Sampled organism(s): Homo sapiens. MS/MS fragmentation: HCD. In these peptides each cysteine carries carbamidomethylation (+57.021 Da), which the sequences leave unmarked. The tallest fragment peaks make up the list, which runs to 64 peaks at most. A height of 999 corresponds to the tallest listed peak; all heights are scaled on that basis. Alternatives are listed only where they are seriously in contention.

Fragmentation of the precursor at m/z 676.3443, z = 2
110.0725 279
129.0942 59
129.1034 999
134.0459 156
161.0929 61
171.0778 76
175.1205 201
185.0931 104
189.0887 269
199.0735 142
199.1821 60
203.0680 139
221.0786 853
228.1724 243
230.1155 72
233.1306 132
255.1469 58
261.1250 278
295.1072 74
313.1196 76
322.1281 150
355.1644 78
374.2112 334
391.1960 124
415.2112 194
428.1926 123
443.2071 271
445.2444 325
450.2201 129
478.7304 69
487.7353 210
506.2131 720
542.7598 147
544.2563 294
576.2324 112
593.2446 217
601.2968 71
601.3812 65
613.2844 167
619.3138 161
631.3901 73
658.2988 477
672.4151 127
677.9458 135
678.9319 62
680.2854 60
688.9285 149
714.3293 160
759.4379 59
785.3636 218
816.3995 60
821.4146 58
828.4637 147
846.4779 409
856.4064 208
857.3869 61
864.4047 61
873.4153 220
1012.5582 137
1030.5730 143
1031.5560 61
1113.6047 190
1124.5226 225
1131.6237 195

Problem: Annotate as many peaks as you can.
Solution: 134.05 y1+ | 221.08 y2+ | 322.13 y3+ | 506.21 y5+ | 593.24 y6+ | 680.29 y7+ | 864.40 y9+ | 1124.52 y11+ | 228.17 b2+ | 601.38 b5+ | 672.42 b6+ | 759.44 b7+ | 846.48 b8+ | 1030.57 b10+ | 1131.62 b11+ | 203.07 y2-H2O+ | 828.46 b8-H2O+ | 1012.56 b10-H2O+ | 1113.60 b11-H2O+ | 374.21 internal PYL | 619.31 internal PYLASS

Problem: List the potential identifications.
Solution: KVPYLASSPSTSD
Chance of being right: 99%